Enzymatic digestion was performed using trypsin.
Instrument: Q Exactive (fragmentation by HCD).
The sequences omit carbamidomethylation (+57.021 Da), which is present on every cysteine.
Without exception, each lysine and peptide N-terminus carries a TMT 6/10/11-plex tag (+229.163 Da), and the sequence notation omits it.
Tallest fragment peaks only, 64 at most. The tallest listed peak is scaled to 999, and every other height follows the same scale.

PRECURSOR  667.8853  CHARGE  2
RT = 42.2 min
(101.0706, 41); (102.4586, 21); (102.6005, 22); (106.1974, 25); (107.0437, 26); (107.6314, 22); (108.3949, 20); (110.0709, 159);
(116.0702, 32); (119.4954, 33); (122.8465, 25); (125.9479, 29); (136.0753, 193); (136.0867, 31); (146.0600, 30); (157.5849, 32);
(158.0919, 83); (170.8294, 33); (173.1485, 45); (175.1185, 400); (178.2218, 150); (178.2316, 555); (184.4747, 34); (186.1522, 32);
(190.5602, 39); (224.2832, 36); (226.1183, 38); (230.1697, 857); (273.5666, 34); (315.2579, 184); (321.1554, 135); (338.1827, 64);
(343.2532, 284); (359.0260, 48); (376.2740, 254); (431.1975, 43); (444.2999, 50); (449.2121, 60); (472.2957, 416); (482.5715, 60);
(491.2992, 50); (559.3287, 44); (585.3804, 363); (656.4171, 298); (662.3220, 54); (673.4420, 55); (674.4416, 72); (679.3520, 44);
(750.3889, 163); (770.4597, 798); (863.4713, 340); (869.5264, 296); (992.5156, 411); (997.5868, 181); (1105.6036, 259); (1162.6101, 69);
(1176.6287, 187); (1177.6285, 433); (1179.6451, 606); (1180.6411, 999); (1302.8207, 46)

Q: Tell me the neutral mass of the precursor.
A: It is 1333.756 Da, since (m/z − 1.00728) × 2 gives that value.

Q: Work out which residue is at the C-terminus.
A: Arginine, written R.

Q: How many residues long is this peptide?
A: Number of residues: 9.

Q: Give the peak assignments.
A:
- tag ion, 230.1697
- b5, 770.4597
- b2, 472.2957
- y8, 992.5156
- y1, 175.1185
- b3, 585.3804
- y7, 863.4713
- b4, 656.4171
- b6, 869.5264
- b1, 343.2532
- Imm-Y, 136.0753
- a1, 315.2579
- b7, 997.5868
- y6, 750.3889
- y2-17, 321.1554
- y1-17, 158.0919
- y2, 338.1827
- y3-17, 449.2121
- y5-17, 662.3220
- a2, 444.2999
- y5, 679.3520
- Imm-Q, 101.0706

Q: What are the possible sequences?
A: LEIANVQYR, probability 0.99